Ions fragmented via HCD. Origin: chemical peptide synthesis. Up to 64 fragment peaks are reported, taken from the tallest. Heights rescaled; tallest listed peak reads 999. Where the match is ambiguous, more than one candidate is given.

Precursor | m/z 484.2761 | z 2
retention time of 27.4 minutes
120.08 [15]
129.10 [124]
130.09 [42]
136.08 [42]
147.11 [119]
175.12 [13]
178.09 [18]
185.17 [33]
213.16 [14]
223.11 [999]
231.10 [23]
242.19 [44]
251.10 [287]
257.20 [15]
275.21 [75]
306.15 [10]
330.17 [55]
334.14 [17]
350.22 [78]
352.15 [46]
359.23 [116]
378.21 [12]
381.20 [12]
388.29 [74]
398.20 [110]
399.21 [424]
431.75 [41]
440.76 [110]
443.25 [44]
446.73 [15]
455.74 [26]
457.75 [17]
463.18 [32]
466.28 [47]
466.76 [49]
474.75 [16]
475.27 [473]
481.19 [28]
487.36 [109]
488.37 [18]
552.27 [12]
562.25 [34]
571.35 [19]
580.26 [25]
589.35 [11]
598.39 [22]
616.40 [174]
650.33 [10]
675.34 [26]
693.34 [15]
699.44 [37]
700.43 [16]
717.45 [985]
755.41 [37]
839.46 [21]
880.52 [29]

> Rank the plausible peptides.
1) SYTEVLKK - confident, 99%

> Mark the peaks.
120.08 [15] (unassigned)
129.10 [124] (y1-H2O)
130.09 [42] (y1-NH3)
136.08 [42] (imm(Y))
147.11 [119] (y1)
175.12 [13] (unassigned)
178.09 [18] (unassigned)
185.17 [33] (internal VL-CO)
213.16 [14] (internal VL)
223.11 [999] (a2)
231.10 [23] (internal TE)
242.19 [44] (internal LK)
251.10 [287] (b2)
257.20 [15] (y2-H2O)
275.21 [75] (y2)
306.15 [10] (unassigned)
330.17 [55] (internal TEV)
334.14 [17] (b3-H2O)
350.22 [78] (y6-H2O 2+)
352.15 [46] (b3)
359.23 [116] (y6 2+)
378.21 [12] (unassigned)
381.20 [12] (unassigned)
388.29 [74] (y3)
398.20 [110] (unassigned)
399.21 [424] (unassigned)
431.75 [41] (y7-H2O 2+)
440.76 [110] (y7 2+)
443.25 [44] (internal TEVL)
446.73 [15] (unassigned)
455.74 [26] (unassigned)
457.75 [17] (unassigned)
463.18 [32] (b4-H2O)
466.28 [47] (unassigned)
466.76 [49] (unassigned)
474.75 [16] (unassigned)
475.27 [473] (p-H2O 2+)
481.19 [28] (b4)
487.36 [109] (y4)
488.37 [18] (unassigned)
552.27 [12] (a5)
562.25 [34] (b5-H2O)
571.35 [19] (unassigned)
580.26 [25] (b5)
589.35 [11] (unassigned)
598.39 [22] (y5-H2O)
616.40 [174] (y5)
650.33 [10] (unassigned)
675.34 [26] (b6-H2O)
693.34 [15] (b6)
699.44 [37] (y6-H2O)
700.43 [16] (unassigned)
717.45 [985] (y6)
755.41 [37] (unassigned)
839.46 [21] (unassigned)
880.52 [29] (y7)

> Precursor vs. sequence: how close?
Theory gives m/z 484.2766; the error is then -1.0 ppm.

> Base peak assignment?
Peak at m/z 223.11, assigned a2: the first 2 residues (SY), charge 1+, minus CO.

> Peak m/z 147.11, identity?
The identity of the m/z 147.11 peak is y1: the last residue (K), charge 1+.